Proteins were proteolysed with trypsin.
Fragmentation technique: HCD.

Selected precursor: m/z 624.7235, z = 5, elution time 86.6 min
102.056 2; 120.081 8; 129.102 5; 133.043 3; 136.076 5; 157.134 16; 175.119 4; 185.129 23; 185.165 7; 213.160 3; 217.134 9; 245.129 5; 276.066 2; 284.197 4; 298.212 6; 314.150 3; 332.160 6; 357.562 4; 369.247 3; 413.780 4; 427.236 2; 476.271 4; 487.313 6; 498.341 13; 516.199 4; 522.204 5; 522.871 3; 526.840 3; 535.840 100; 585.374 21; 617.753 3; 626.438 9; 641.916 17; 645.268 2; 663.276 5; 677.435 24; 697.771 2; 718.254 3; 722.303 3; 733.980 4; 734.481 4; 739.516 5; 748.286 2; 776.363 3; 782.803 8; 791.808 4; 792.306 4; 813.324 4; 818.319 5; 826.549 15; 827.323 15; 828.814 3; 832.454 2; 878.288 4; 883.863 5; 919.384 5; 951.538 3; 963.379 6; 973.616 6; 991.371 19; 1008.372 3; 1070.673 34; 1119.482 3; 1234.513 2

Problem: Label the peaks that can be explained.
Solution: y1 +R 175.12; y4 +PLL 498.34; y5 +K 626.44; y6 +I 739.52; y7 +S 826.55; y7^2 413.78; y8 +F 973.62; y8^2 487.31; y9 +P 1070.67; y9^2 535.84; y9^3 357.56; y10^2 +V 585.37; y11^2 +L 641.92; y12^2 +A 677.44; y13^2 +L 733.98; b6 718.25; b7 +C[Carbamidomethyl] 878.29; b8 +I 991.37; b10^2 +KD 617.75; b11^2 +C[Carbamidomethyl] 697.77; b12^2 +T 748.29; b13^2 +S 791.81; b14^2 +A 827.32; b15^2 +L 883.86; b16^2 +A 919.38; y9-H2O^2 526.84; b13-H2O^2 782.80; b14-H2O^2 818.32; a8 963.38; internal AL-CO 157.13; internal AL 185.13; internal LV-CO 185.17; internal LV 213.16; internal PF-CO 217.13; internal PF 245.13; internal DC[Carbamidomethyl] 276.07; internal ALV 284.20; internal LAL 298.21; internal PFS-H2O 314.15; internal PFS 332.16; internal ALAL 369.25; imm. F 120.08; imm. C(cam) 133.04; y13^2 M+1 734.48; b13^2 M+1 792.31

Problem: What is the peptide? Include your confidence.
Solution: DGNC[Carbamidomethyl]RDC[Carbamidomethyl]IKDC[Carbamidomethyl]TSALALVPFSIKPLLR (confidence 99%)

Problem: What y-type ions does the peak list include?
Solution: y1, y4, y5, y6, y7, y8, y9, y10, y11, y12 and y13.

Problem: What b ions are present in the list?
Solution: b6, b7, b8, b10, b11, b12, b13, b14, b15 and b16.